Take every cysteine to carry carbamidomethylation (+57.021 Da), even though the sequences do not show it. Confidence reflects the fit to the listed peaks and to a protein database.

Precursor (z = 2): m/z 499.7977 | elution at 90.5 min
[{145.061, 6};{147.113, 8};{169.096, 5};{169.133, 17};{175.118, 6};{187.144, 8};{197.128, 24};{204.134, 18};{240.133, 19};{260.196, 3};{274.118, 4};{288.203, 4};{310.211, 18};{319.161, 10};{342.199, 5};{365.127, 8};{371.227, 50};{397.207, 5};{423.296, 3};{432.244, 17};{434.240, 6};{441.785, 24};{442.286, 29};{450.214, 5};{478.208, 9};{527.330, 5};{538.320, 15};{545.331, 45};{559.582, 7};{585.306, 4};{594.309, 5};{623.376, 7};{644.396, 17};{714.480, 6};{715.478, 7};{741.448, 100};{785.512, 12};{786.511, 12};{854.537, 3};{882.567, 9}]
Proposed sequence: (carb)-TIPVILDGK
Confidence: 0.99
Theoretical neutral mass: 997.5808 Da
Precursor error: +0.1 ppm
Matched intensity: 66%
Taxon: Homo sapiens
Precursor neutral mass: 997.581 Da
Marked peaks:
| m/z | ion |
|---|---|
| 147.113 | y1 |
| 204.134 | y2 |
| 319.161 | y3 |
| 432.244 | y4 |
| 545.331 | y5 |
| 644.396 | y6 |
| 741.448 | y7 |
| 371.227 | y7++ |
| 854.537 | y8 |
| 145.061 | b1 |
| 240.133 | b2-H2O |
| 169.133 | PV-CO internal |
| 197.128 | PV internal |
| 310.211 | IPV internal |
| 342.199 | ILD internal |
| 423.296 | IPVI internal |
| 538.320 | PVILD internal |

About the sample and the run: The sample derives from Homo sapiens. Recorded for this sample: strain: NB4; material: cells; medium: RPMI-1640; method: label-free nanoLC-MS/MS, Q Exactive, Top10 HCD. The proteins had been digested by trypsin. Fragmentation technique: HCD.